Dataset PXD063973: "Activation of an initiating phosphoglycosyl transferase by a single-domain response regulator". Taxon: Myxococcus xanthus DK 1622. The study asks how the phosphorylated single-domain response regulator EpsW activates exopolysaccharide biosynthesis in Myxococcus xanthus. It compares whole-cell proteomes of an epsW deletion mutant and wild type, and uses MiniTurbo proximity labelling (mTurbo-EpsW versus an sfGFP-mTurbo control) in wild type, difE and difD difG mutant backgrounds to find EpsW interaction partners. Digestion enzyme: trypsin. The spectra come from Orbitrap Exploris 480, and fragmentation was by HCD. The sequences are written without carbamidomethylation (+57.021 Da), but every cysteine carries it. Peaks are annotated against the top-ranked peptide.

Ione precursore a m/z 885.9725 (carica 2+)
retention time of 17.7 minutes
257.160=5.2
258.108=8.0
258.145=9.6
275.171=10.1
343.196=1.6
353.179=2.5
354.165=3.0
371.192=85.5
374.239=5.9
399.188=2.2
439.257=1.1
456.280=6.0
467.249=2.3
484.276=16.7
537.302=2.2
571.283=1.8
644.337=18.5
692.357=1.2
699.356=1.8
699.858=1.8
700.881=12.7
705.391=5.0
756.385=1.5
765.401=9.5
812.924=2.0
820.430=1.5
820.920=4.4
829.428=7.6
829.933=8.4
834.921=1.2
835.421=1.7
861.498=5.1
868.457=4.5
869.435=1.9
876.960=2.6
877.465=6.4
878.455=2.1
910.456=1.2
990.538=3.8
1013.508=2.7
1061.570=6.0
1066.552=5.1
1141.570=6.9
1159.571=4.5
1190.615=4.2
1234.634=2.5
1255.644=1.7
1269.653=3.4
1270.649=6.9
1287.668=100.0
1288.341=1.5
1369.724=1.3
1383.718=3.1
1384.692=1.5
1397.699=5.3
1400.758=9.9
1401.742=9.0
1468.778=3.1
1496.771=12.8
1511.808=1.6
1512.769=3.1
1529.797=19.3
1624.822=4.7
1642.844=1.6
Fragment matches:
257.160 y2-H2O
258.108 int(QE)
258.145 y2-NH3
275.171 y2
343.196 a3
353.179 b3-H2O
354.165 b3-NH3
371.192 b3
374.239 y3
456.280 a4
467.249 b4-NH3
484.276 b4
537.302 y4
644.337 y11(2+)
692.357 b6-H2O
699.356 b12(2+)
699.858 b12(2+) M+1
700.881 y12(2+)
705.391 y6
765.401 y13(2+)
812.924 b14(2+)
820.430 y14-H2O(2+)
820.920 y14-NH3(2+)
829.428 y14(2+)
829.933 y14(2+) M+1
861.498 y7
876.960 parent-H2O(2+)
877.465 parent-NH3(2+)
910.456 b8
990.538 y8
1061.570 y9
1066.552 b9
1190.615 y10
1234.634 b11
1269.653 y11-H2O
1270.649 y11-NH3
1287.668 y11
1383.718 y12-NH3
1397.699 b12
1400.758 y12
1468.778 a13
1496.771 b13
1512.769 y13-NH3
1529.797 y13
1624.822 b14
Best candidate: IQELPEAERPAYVQK
How sure: 0.99
Modifications: none | Chemical formula: C79H127N21O25 | Calculated mass: 1769.9312 Da | Mass error: -0.4 ppm | Source protein: Carboxyl transferase domain protein (MXAN_3759, Q1D5Y2) | Residues: 442-456 | Measured neutral mass: 1769.930 Da | Order taken from the database: P10-A11